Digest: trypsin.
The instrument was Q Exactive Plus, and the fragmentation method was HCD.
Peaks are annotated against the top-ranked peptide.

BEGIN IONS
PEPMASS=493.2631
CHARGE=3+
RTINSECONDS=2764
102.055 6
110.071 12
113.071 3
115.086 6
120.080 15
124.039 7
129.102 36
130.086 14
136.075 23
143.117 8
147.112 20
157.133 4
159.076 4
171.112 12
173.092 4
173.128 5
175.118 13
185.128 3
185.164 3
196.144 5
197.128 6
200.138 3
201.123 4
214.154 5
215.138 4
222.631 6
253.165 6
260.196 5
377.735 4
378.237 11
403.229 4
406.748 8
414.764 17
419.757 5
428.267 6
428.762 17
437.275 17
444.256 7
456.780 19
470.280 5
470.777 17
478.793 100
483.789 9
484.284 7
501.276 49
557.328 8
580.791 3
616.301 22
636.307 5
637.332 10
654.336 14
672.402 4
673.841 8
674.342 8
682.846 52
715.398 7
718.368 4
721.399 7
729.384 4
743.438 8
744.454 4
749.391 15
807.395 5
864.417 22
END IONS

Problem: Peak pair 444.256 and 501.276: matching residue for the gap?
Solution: Gap of 57.020 observed, consistent with residue mass 57.021 for glycine (G).

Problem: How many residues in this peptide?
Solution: 14 amino acid residues.

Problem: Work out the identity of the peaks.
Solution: 175.118: y1 | 444.256: y4 | 222.631: y4(2+) | 501.276: y5 | 616.301: y6 | 729.384: y7 | 654.336: y12(2+) | 682.846: y13(2+) | 171.112: b2 | 749.391: b7 | 673.841: y13-H2O(2+) | 143.117: a2 | 721.399: a7 | 136.075: imm. Y | 674.342: y13-H2O(2+)+i

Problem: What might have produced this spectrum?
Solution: IGSTRYAIDGPTAR
Probability: 0.99